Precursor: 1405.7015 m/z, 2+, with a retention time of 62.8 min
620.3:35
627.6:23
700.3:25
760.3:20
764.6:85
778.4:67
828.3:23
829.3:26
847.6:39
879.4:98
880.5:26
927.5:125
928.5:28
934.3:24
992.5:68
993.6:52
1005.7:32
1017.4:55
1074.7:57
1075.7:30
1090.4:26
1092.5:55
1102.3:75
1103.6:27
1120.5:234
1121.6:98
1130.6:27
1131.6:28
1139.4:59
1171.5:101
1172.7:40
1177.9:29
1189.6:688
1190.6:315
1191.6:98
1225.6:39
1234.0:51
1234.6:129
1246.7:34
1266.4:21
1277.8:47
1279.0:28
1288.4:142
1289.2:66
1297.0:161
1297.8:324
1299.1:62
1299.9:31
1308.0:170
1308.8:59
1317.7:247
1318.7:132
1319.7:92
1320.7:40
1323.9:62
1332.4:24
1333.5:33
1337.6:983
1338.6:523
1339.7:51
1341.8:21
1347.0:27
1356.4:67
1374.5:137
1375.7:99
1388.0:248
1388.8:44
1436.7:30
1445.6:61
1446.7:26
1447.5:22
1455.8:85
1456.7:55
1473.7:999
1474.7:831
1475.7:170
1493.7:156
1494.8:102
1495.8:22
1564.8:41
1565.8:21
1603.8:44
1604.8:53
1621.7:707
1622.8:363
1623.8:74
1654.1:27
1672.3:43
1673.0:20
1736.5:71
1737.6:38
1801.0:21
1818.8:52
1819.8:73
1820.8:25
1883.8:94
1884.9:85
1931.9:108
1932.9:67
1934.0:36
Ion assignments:
ion	m/z
y6	620.3
y8 +GT	778.4
y9 +T	879.4
y10 +L	992.5
y11 +F	1139.4
y13 +PT	1337.6
y14 +V	1436.7
y15 +G	1493.7
y16 +A	1564.8
y17 +G	1621.7
y19 +FD	1883.8
y25^2	1308.0
b7	764.6
b8 +Y	927.5
b9 +F	1074.7
b10 +D	1189.6
b11 +G	1246.7
b12 +A	1317.7
b13 +G	1374.5
b14 +V	1473.7
b17 +PTF	1818.8
b18 +L	1931.9
b25^2	1297.0
y8-H2O	760.3
y17-H2O	1603.8
y17-NH3	1604.8
b10-H2O	1171.5
b14-H2O	1455.8
b17-H2O	1801.0
y9 isotope	880.5
b8 isotope	928.5
y10 isotope	993.6
b9 isotope	1075.7
b10 isotope	1190.6
b12 isotope	1318.7
y13 isotope	1338.6
b14-H2O isotope	1456.7
b14 isotope	1474.7
y15 isotope	1494.8
y16 isotope	1565.8
y17 isotope	1622.8
b17 isotope	1819.8
y19 isotope	1884.9
b18 isotope	1932.9
Peptide: VPFLGLHYFDGAGVPTFLTGTSEADAK
Estimated confidence: 99%
Also possible: none
Mods: none
Chemical formula: C131H192N30O39
Calculated mass: 2809.3963 Da
Precursor mass error: -2.8 ppm
Backbone bonds with an ion: 15 of 26
Precursor neutral mass: 2809.388 Da
Residues whose order the peaks leave open: V1-P2, F3-H7, P15-T16, G20-T21, S22-D25, A26-K27

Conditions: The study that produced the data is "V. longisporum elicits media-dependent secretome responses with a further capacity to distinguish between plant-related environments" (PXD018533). Organism of origin: Verticillium longisporum. Sample conditions: strain: Vl43; material: culture supernatant (exoproteome); medium: simulated xylem medium; time: 4 days in test medium after 4 days pre-culture. Cleaved with trypsin. Setup: LTQ Orbitrap Velos, CID. Expect fragment mass errors of up to 0.5 m/z.